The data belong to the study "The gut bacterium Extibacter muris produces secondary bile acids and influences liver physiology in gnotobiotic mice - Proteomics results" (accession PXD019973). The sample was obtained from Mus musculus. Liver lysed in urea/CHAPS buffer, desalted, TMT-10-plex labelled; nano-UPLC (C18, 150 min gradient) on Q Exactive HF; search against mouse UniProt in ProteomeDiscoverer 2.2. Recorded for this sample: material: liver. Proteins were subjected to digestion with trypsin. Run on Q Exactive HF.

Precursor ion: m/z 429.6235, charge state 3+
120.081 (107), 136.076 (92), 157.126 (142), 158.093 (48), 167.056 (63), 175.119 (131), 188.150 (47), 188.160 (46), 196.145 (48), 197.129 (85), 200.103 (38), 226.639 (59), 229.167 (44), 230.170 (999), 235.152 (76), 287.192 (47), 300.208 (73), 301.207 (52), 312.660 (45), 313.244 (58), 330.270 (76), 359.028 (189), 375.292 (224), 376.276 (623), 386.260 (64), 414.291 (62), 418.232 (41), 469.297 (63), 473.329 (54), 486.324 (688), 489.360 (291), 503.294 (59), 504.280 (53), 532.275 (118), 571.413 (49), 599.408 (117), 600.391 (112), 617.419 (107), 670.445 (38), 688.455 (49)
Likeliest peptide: K[+229.1629]QLAQIK[+229.1629] (fair, 75%)
Matched peaks: [(230.17, "whole tag"), (486.32, "b2"), (376.28, "y1"), (489.36, "y2"), (599.41, "b3"), (600.39, "y3-NH3"), (617.42, "y3"), (330.27, "a1"), (235.15, "b2-NH3 2+"), (300.21, "b3 2+"), (469.30, "b2-NH3"), (688.46, "y4"), (571.41, "a3"), (670.45, "b4"), (200.10, "internal AQ")]